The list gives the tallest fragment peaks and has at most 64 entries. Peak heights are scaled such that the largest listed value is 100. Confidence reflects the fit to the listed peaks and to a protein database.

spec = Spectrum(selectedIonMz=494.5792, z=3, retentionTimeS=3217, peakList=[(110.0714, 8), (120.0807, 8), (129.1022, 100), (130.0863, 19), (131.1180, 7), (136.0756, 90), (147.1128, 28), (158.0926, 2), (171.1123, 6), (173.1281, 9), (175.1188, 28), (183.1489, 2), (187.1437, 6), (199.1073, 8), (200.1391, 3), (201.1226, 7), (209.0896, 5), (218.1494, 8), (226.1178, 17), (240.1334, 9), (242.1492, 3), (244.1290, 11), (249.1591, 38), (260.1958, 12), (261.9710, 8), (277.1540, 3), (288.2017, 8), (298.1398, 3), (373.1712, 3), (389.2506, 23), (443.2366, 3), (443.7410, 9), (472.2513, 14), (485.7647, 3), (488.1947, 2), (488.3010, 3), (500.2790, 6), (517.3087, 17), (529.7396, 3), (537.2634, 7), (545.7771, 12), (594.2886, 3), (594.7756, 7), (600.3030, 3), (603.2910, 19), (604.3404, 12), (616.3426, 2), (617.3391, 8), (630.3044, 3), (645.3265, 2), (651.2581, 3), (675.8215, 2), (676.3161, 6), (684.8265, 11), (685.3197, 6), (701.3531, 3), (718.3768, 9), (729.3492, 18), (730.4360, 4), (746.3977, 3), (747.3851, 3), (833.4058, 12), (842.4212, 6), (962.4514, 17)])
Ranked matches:
1) LYDKEDNSQTLR | confident, 99%
Chemical formula: C62H100N18O24
Error: -0.0 ppm
Bond coverage: 11 of 11
Source protein: Glucose-6-phosphate 1-dehydrogenase (TRIADDRAFT_20384, B3RLE2)
Measured neutral mass: 1480.716 Da
Annotated peaks:
y1+: 175.1188
y2+: 288.2017
y3+: 389.2506
y4+: 517.3087
y5+: 604.3404
y6+: 718.3768
y7+: 833.4058
y8+: 962.4514
y9++: 545.7771
y10++: 603.2910
y11++: 684.8265
b2+: 277.1540
y1-NH3+: 158.0926
y4-NH3+: 500.2790
y6-NH3+: 701.3531
y9-NH3++: 537.2634
y10-H2O++: 594.2886
y10-NH3++: 594.7756
y11-H2O++: 675.8215
a2+: 249.1591
int. DK: 244.1290
int. DKE: 373.1712
int. DKED: 488.1947
imm(Y): 136.0756

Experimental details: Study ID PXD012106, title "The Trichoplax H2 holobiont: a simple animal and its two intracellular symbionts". Sampled organism(s): Trichoplax sp. H2. Conditions of this sample: material: whole animals. The digesting enzyme was trypsin. Spectra were acquired by HCD fragmentation; the instrument was Q Exactive.